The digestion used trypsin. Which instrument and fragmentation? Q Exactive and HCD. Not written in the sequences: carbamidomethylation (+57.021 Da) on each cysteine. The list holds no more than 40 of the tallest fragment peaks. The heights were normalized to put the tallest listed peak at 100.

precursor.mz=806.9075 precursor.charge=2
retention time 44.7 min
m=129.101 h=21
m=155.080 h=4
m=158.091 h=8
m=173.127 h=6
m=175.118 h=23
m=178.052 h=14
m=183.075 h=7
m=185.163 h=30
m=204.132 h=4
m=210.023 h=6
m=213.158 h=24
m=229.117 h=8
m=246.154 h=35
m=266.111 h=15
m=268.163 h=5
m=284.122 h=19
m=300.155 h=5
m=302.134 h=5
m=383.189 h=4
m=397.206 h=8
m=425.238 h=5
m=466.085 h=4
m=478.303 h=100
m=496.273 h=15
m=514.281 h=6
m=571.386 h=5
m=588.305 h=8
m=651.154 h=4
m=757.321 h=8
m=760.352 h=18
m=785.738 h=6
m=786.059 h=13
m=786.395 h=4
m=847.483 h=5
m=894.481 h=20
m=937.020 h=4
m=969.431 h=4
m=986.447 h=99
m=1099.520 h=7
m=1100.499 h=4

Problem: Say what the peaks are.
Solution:
- 175.12: y1
- 246.15: y2
- 588.31: y5
- 760.35: y7
- 986.45: y9
- 1099.52: y10
- 213.16: b2
- 514.28: b5
- 158.09: y1-NH3
- 496.27: b5-H2O
- 185.16: a2
- 229.12: VE internal
- 266.11: PEG-H2O internal
- 284.12: PEG internal
- 300.16: VEA internal
- 302.13: EAT internal
- 397.21: IPEG internal

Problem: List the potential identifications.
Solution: LVEATIPEGDLNDAR, probability 0.99

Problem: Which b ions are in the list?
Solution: b2 and b5.

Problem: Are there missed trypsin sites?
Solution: There are none.

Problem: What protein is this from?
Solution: Serine/threonine protein phosphatase PstP (SCO3845, Q9XA19), residues 405 to 419.

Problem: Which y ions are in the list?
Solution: y1, y2, y5, y7, y9 and y10.